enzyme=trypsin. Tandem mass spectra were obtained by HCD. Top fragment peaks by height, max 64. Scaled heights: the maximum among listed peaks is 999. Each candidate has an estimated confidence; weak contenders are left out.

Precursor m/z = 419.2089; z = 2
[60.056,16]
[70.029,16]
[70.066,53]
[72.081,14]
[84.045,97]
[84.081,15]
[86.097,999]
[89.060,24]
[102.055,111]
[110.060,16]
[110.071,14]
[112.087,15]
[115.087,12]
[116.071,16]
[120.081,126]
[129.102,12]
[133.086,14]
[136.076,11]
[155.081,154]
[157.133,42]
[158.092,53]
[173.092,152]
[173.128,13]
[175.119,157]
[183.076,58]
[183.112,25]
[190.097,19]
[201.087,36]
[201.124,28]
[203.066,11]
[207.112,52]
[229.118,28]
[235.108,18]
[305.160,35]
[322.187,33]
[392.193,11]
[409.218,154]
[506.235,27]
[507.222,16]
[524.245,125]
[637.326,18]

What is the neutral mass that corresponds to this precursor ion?
Result 836.403 Da; calc: (m/z − 1.00728) × 2.

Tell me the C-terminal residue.
R, that is, arginine.

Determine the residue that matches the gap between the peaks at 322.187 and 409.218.
Gap 87.031: serine (S), residue mass 87.032.

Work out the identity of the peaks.
y1 +R at 175.12; y2 +F at 322.19; y3 +S at 409.22; y4 +D at 524.25; y5 +L at 637.33; b2 +EA at 201.09; y1-NH3 at 158.09; y2-NH3 at 305.16; y3-NH3 at 392.19; y4-H2O at 506.24; y4-NH3 at 507.22; b2-H2O at 183.08; a1 at 102.06; a2 at 173.09; int(LD-CO) at 201.12; int(DS) at 203.07; int(SF-CO) at 207.11; int(LD) at 229.12; int(SF) at 235.11; E-H2O immonium at 84.05; L/I immonium at 86.10; R-NH3 immonium at 112.09; F immonium at 120.08

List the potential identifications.
EALDSFR
ID confidence: almost certain, 99%

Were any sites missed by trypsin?
No.

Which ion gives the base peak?
m/z: 86.097 | Ion: L/I immonium | Description: the immonium ion of leucine or isoleucine